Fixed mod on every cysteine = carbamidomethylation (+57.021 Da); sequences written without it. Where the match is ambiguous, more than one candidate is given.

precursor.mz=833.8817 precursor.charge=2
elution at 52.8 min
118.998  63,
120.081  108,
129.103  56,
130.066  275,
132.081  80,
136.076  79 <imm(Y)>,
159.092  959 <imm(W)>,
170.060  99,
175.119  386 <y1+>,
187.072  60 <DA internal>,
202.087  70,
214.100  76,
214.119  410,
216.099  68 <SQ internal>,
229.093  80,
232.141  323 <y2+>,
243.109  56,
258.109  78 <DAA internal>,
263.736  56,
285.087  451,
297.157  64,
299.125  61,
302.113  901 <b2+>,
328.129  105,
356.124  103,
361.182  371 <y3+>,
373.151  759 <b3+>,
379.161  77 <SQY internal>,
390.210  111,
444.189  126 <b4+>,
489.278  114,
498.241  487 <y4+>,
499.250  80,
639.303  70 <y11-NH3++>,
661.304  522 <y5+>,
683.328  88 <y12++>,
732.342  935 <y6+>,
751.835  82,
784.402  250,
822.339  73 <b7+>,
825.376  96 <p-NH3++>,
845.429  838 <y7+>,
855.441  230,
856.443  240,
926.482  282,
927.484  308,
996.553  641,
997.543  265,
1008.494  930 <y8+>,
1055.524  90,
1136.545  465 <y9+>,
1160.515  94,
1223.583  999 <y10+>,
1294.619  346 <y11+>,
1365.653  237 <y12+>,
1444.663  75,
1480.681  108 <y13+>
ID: WDAASQYLAYHEGR
Estimated confidence: 99%
Formula: C75H103N21O23; Calculated monoisotopic mass: 1665.7536 Da; Precursor mass error: -2.8 ppm; Explained intensity: 67%; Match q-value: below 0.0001; Protein match: Transglycosylase SLT domain-containing protein (Pden_2668, A1B5G1); Organism: Paracoccus denitrificans; Observed mass: 1665.749 Da; Order not shown by the fragments: none
Probable co-eluting peptide: GGPGLHYGGSFELGNGAAASAHVSQR (3+, m/z 833.07): y3+ 390.210, y4+ 489.278, y7+ 784.402, y8+ 855.441, y9+ 926.482

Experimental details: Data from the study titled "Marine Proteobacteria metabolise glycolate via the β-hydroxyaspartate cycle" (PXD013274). Organism of origin: Paracoccus denitrificans PD1222. Recorded for this sample: strain: PD1222; material: cells; time: mid-exponential phase; extract: SDS lysate, tryptic peptides (SP3). The digesting enzyme was trypsin. Source instrument: Q Exactive.